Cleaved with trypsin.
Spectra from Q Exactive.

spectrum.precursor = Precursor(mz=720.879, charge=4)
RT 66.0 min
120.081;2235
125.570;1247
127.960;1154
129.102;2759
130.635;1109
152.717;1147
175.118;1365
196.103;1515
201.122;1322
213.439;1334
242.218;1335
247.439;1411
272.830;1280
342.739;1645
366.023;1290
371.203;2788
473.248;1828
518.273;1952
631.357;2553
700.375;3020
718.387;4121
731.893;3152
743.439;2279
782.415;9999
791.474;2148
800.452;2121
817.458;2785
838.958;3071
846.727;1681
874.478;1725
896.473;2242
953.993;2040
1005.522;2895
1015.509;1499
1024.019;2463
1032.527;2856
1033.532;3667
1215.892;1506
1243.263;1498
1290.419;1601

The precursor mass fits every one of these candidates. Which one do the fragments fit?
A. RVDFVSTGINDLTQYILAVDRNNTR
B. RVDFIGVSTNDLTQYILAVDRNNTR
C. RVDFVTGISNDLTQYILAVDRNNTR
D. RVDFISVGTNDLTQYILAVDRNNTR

D.

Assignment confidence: confident
Matched peaks: 120.081 b2-NH3++; 175.118 y1; 201.122 int(IS); 371.203 b3; 473.248 y8++; 518.273 b4; 631.357 b5; 700.375 b6-H2O; 718.387 b6; 731.893 y12++; 782.415 y13++; 817.458 b7; 838.958 y14++; 874.478 b8; 896.473 y15++; 1024.019 y18-NH3++; 1032.527 y18++